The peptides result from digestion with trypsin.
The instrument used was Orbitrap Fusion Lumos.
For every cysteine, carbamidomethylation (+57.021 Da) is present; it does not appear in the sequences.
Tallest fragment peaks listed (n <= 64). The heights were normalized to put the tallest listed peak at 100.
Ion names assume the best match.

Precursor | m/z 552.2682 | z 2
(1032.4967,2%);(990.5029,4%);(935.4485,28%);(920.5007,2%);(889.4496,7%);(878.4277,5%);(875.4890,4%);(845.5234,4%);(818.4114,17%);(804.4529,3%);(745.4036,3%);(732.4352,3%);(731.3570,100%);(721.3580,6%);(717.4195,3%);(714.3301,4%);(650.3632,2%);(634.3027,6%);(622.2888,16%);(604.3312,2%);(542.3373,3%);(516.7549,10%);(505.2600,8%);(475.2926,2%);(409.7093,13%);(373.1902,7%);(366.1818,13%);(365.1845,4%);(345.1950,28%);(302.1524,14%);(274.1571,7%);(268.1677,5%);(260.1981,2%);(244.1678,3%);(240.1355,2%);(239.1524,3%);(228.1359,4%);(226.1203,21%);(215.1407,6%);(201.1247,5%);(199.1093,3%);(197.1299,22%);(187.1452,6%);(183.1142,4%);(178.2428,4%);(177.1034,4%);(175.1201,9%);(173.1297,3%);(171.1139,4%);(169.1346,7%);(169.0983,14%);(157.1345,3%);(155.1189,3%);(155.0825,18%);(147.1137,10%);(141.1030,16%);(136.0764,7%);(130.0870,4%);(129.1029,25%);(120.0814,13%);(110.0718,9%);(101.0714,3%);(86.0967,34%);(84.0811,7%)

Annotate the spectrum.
{"175.1201": "y1", "505.2600": "y4", "634.3027": "y5", "731.3570": "y6", "366.1818": "y6^2", "878.4277": "y7", "935.4485": "y8", "1032.4967": "y9", "516.7549": "y9^2", "169.0983": "b2", "226.1203": "b3", "373.1902": "b4", "714.3301": "y6-NH3", "141.1030": "a2", "345.1950": "a4", "155.0825": "int. PG", "302.1524": "int. PGF", "120.0814": "immonium F"}

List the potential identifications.
  APGFPEVCAR [99%]

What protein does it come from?
Aspartate ammonia-lyase (D2S45_06765, A0A3R8G680), residues 246 to 255; number of other genes with the same peptide: 1.

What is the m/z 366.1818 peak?
The peak at m/z 366.1818 is the ion y6^2, which here means the last 6 residues (PEVCAR), charge 2+.

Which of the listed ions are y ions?
y1, y4, y5, y6, y7, y8 and y9.

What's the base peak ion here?
The ion y6 accounts for m/z 731.3570: the last 6 residues (PEVCAR), charge 1+.